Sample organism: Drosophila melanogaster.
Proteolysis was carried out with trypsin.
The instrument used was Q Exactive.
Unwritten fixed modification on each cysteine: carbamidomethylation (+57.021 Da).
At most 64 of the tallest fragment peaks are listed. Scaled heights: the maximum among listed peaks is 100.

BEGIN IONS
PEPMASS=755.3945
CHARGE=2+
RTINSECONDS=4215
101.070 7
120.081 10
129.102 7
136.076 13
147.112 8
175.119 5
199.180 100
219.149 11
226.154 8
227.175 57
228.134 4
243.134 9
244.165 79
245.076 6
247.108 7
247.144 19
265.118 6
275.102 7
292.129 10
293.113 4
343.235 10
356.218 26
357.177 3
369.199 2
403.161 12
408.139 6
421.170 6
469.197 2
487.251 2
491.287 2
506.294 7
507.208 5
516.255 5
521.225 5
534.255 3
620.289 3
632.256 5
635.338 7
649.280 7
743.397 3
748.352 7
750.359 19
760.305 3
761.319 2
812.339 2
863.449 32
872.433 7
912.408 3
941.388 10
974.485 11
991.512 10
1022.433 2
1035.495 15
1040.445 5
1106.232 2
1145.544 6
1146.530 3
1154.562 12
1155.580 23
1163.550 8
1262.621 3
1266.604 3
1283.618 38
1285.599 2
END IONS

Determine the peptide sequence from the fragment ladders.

For precursor m/z 755.3945 and charge 2+: neutral mass 1508.774 Da.

With water plus a proton (19.018) as the starting point, the y ladder from the C-terminus reads:
y1 147.112: +128.094 = K
y2 244.165: +97.053 = P
y3 343.235: +99.070 = V
y4 506.294: +163.059 = Y
y5 635.338: +129.044 = E
y6 750.359: +115.021 = D
y7 863.449: +113.090 = L/I
y8 991.512: +128.063 = Q
y9 1154.562: +163.050 = Y
y10 1283.618: +129.056 = E
Subtract the last y ion from the whole peptide (MH+): 226.16 = maybe L/I + L/I

Starting from a proton (1.007), the b series reads from the N-terminus:
b2 227.175: +226.168 = maybe L/I + L/I
b3 356.218: +129.043 = E

From these steps alone: <226.168>EYQLDEYVPK. L is written for L/I.

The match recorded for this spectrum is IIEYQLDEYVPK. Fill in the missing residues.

- II: calculated 226.168, observed 226.168
Peptide mass: 1508.776 Da (calculated).

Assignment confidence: confident, 99%
Peak labels: 101.070 imm Q | 129.102 y1-H2O | 136.076 imm Y | 147.112 y1 | 199.180 a2 | 226.154 y2-H2O | 227.175 b2 | 243.134 int IE | 244.165 y2 | 245.076 int DE | 265.118 int EY-CO | 275.102 int EY-H2O | 292.129 int YQ | 293.113 int EY | 343.235 y3 | 356.218 b3 | 357.177 int QLD | 403.161 int EYQ-H2O | 408.139 int DEY | 421.170 int EYQ | 487.251 y8-H2O(2+) | 506.294 y4 | 507.208 int DEYV | 521.225 int LDEY | 534.255 int IEYQ | 635.338 y5 | 743.397 b6-NH3 | 750.359 y6 | 863.449 y7 | 974.485 y8-NH3 | 991.512 y8 | 1154.562 y9 | 1266.604 b10 | 1283.618 y10